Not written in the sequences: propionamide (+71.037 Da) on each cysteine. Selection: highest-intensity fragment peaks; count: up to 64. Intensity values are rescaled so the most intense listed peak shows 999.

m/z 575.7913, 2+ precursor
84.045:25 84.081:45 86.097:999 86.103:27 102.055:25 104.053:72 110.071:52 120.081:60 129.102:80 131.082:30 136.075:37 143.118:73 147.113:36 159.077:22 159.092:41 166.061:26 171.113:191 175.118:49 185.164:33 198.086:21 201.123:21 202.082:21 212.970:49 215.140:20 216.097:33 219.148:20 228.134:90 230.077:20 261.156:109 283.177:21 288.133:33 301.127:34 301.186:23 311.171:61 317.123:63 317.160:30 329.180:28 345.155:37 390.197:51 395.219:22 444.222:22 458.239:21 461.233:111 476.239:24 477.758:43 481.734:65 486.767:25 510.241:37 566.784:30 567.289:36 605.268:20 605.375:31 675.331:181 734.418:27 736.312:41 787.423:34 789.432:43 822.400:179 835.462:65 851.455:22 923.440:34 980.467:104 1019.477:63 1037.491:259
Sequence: IGGTFVDAEGGK, almost certain, 99%
Modified residues: none | Molecular formula: C50H79N13O18 | Calculated mass: 1149.5666 Da | Precursor error: +1.3 ppm | Matched intensity: 74% | Backbone bonds with an ion: 9 of 11 | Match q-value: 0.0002 | Source protein: 10-formyltetrahydrofolate dehydrogenase (ALDH1L1, E1BMG9) | Position in protein: 426-437 | Termini: one end was not made by the enzyme | Stretches of unproven order: V6-D7
Peak annotations:
84.045 25 E-H2O immonium
84.081 45 K-NH3 immonium
86.097 999 L/I immonium
86.103 27 n/a
102.055 25 E immonium
104.053 72 n/a
110.071 52 n/a
120.081 60 F immonium
129.102 80 y1-H2O
131.082 30 int. GT-CO
136.075 37 n/a
143.118 73 a2
147.113 36 y1
159.077 22 int. GT
159.092 41 n/a
166.061 26 n/a
171.113 191 b2
175.118 49 n/a
185.164 33 n/a
198.086 21 int. GGT-H2O
201.123 21 n/a
202.082 21 n/a
212.970 49 n/a
215.140 20 n/a
216.097 33 int. GGT
219.148 20 n/a
228.134 90 b3
230.077 20 n/a
261.156 109 y3
283.177 21 n/a
288.133 33 n/a
301.127 34 n/a
301.186 23 a4
311.171 61 b4-H2O
317.123 63 n/a
317.160 30 n/a
329.180 28 b4
345.155 37 n/a
390.197 51 y4
395.219 22 n/a
444.222 22 n/a
458.239 21 b5-H2O
461.233 111 y5
476.239 24 n/a
477.758 43 n/a
481.734 65 y10-H2O 2+
486.767 25 n/a
510.241 37 y11-H2O 2+
566.784 30 precursor-H2O 2+
567.289 36 precursor-H2O 2+ isotope
605.268 20 n/a
605.375 31 n/a
675.331 181 y7
734.418 27 n/a
736.312 41 n/a
787.423 34 n/a
789.432 43 n/a
822.400 179 y8
835.462 65 n/a
851.455 22 n/a
923.440 34 y9
980.467 104 y10
1019.477 63 y11-H2O
1037.491 259 y11

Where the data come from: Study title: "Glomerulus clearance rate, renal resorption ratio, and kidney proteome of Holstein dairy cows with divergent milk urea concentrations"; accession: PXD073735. Sample organism: Bos taurus. Sample conditions: strain: German Holstein; material: kidney cortex and medulla; medium: total mixed ration, 15% crude protein. Digestion protease: trypsin. Instrument for these spectra: Q Exactive HF.